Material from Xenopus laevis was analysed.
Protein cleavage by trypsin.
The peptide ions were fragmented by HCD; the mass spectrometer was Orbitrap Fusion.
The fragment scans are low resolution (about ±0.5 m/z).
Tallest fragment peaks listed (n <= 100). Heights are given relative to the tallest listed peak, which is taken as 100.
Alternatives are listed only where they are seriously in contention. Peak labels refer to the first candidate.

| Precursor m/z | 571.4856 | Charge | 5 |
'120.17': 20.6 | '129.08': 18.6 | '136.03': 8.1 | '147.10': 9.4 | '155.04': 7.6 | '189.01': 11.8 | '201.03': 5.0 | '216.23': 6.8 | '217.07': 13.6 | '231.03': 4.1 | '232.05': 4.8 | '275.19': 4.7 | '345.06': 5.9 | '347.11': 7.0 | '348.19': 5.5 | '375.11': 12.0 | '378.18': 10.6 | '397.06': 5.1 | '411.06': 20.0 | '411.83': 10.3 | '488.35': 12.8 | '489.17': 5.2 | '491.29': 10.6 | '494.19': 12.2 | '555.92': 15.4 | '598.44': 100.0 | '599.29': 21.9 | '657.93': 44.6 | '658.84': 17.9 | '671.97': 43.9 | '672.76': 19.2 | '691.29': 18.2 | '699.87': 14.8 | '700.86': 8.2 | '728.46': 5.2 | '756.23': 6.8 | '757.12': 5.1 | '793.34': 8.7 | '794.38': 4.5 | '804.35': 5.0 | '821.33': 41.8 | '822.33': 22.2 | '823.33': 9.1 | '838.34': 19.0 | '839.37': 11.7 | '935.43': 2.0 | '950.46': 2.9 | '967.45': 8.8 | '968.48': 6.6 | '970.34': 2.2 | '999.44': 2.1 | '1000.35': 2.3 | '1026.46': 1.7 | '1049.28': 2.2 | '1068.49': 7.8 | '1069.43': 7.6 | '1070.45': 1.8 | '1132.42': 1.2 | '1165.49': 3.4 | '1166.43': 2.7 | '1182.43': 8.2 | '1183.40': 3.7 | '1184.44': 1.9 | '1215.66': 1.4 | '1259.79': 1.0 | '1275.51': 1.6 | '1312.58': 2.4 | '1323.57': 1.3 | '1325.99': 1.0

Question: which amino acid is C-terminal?
K, lysine.

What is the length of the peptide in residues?
Residues: 26.

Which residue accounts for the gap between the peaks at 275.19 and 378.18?
A residue mass of 103.01, that of cysteine (C), matches the observed gap of 102.99.

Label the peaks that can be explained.
y1 +K	147.10
y2 +K	275.19
y3 +C	378.18
y4 +L	491.29
y6 +AE	691.29
y7 +F	838.34
y8 +E	967.45
y9 +T	1068.49
y12++ +SEN	699.87
b8	821.33
b10++ +PG	488.35
b12++ +YG	598.44
b13++ +F	671.97
b14++ +L	728.46
y8-NH3	950.46
y10-NH3	1165.49
b8-NH3	804.35
b19-H2O++	999.44
a2	216.23
a8	793.34
a1 or y1-H2O	129.08
y10 or b22++	1182.43
imm. F	120.17
imm. Y	136.03
b8 isotope	822.33
y7 isotope	839.37
y10-NH3 isotope	1166.43

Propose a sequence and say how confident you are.
#1 RSGAQAIHPGYGFLSENTEFAELCKK 99%

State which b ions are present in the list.
b8, b10, b12, b13 and b14.

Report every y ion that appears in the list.
y1, y2, y3, y4, y6, y7, y8, y9 and y12.